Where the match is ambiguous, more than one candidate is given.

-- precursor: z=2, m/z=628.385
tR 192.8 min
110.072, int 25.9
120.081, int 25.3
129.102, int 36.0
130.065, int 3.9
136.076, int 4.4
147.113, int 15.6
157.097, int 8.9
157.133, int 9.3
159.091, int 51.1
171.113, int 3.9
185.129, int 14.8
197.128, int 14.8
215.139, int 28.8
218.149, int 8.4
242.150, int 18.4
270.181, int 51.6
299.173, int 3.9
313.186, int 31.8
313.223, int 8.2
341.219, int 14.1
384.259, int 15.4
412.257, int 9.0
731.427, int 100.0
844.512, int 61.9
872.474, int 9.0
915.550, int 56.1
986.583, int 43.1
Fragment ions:
y1 +K	147.113
y7	731.427
y8 +L	844.512
y9 +A	915.550
y10 +A	986.583
b2 +VG	157.097
b3 +L	270.181
b4 +A	341.219
b5 +A	412.257
a2	129.102
a4	313.223
a5	384.259
internal LA-CO	157.133
internal GL	171.113
internal LA	185.129
internal GLA	242.150
internal GLAA	313.186
What it could be:
* VGLAALGSIDVLK - secure, 99%
PTMs: none
Theoretical neutral mass: 1254.7547 Da
Matched intensity: 74%
Bonds covered: 6 of 12
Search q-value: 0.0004
Taxon: Pseudomonas putida
Neutral mass: 1254.755 Da

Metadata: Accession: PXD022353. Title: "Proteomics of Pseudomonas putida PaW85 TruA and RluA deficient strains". Sample species: Pseudomonas putida KT2440. Enzyme: trypsin. Instrument used: LTQ Orbitrap XL.